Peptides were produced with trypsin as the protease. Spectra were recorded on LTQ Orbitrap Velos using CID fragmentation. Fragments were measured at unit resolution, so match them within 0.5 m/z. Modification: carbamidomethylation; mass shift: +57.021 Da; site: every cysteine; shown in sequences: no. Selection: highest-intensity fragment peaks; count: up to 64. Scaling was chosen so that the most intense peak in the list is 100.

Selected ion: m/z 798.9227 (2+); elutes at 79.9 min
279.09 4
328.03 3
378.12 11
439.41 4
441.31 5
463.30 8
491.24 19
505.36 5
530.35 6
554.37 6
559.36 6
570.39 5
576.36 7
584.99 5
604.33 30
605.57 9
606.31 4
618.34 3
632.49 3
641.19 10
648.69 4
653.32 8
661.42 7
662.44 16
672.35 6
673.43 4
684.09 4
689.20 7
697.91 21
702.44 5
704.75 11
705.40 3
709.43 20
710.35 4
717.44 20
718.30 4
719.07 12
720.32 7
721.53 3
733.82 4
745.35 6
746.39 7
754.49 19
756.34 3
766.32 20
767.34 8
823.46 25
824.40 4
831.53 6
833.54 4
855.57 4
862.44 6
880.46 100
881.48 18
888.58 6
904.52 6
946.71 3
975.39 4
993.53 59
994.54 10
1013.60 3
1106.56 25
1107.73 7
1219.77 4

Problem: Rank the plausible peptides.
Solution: YDVIIIGGGPGGHSLAA
Match probability: 0.99
Not ruled out: none in contention

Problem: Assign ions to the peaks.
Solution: b_2 = 279.09; b_3 = 378.12; a_4 = 463.30; b_4 = 491.24; a_5 = 576.36; b_5 = 604.33; b_14^2+ = 662.44; y_8 = 709.43; y_8 isotope = 710.35; b_6 = 717.44; b_6 isotope = 718.30; b_15^2+ = 719.07; a_7 = 746.39; b_16^2+ = 754.49; b_7-H2O = 756.34; y_9 = 766.32; y_9 isotope = 767.34; y_10 = 823.46; y_10 isotope = 824.40; b_8 = 831.53; y_11-H2O = 862.44; y_11 = 880.46; y_11 isotope = 881.48; b_9 = 888.58; y_12 = 993.53; y_12 isotope = 994.54; y_13 = 1106.56; y_13 isotope = 1107.73; y_14 = 1219.77

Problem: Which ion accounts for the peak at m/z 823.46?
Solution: The signal at m/z 823.46 is annotated y_10: the last 10 residues (GGPGGHSLAA), charge 1+.

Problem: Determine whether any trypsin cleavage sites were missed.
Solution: Count: 0.

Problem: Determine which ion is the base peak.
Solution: Ion y_11 is the peak at m/z 880.46: the last 11 residues (GGGPGGHSLAA), charge 1+.

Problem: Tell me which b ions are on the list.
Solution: b2, b3, b4, b5, b6, b8, b9, b14, b15 and b16.